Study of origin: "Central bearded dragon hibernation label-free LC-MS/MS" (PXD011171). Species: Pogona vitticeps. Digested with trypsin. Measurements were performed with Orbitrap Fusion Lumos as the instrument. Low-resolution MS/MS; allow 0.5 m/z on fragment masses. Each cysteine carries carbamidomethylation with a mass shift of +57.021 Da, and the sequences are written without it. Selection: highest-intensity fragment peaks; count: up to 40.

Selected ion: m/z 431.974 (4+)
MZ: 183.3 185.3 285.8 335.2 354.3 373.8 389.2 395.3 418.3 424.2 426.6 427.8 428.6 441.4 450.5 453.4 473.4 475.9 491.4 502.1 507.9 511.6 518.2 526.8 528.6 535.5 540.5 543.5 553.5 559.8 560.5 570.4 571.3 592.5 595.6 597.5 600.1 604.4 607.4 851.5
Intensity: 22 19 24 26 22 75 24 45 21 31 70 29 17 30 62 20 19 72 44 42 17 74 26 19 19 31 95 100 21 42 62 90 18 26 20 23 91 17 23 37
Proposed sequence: SMSTEAPAVGSHPGKLR
Match confidence: 0.99
Explained intensity: 41% | Backbone bonds with an ion: 8 of 16 | Measured neutral mass: 1723.867 Da | Residues whose order the peaks leave open: S1-E5, G10-S11, G14-R17
Annotation:
y4 473.4
y5 570.4
y5^2 285.8
y6^2 354.3
y8 851.5
y8^2 426.6
y9^2 475.9
y10^2 511.6
y11^2 559.8
y11^3 373.8
y12^2 595.6
b6 607.4
b4-18 389.2
b5-18 518.2
y5 iso1 571.3